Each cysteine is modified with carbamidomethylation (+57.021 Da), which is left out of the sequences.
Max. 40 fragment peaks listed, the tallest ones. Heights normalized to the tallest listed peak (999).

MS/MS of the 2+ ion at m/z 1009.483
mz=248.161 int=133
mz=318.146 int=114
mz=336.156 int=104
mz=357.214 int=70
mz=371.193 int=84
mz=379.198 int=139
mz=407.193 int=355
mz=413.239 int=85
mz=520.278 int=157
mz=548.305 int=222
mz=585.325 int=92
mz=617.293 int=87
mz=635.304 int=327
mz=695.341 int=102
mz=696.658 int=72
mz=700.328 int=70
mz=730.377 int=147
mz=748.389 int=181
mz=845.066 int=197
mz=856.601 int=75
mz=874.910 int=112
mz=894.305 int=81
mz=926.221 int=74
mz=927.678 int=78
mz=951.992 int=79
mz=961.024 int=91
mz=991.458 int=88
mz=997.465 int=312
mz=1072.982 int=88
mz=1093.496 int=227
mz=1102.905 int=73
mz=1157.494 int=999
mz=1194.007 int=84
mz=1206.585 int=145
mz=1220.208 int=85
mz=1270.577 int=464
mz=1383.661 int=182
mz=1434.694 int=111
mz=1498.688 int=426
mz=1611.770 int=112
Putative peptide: YTAAIDLICSNTM[Oxidation]TAQTK 0.99
PTMs: oxidation on M13
Calculated mass: 2016.9496 Da
Matched intensity: 79%
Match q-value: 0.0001
Organism: Toxoplasma gondii
Precursor neutral mass: 2016.951 Da
Peak annotations: 1157.494 -> y10; 1270.577 -> y11; 1498.688 -> y13; 407.193 -> b4; 635.304 -> b6; 997.465 -> y9; 1093.496 -> y10-CH4SO; 548.305 -> y5; 1383.661 -> y12; 748.389 -> b7; 520.278 -> b5; 730.377 -> b7-H2O; 1206.585 -> y11-CH4SO; 379.198 -> a4; 248.161 -> y2; 318.146 -> b3-H2O; 1611.770 -> y14; 1434.694 -> y13-CH4SO; 336.156 -> b3; 695.341 -> y6; 617.293 -> b6-H2O; 413.239 -> int. AIDL; 371.193 -> int. AAID; 357.214 -> int. TAAI

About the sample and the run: Sampled organism(s): Toxoplasma gondii ME49. Conditions of this sample: extract: streptavidin enrichment of biotinylated proteins, in-gel tryptic digest. Proteins were digested with trypsin.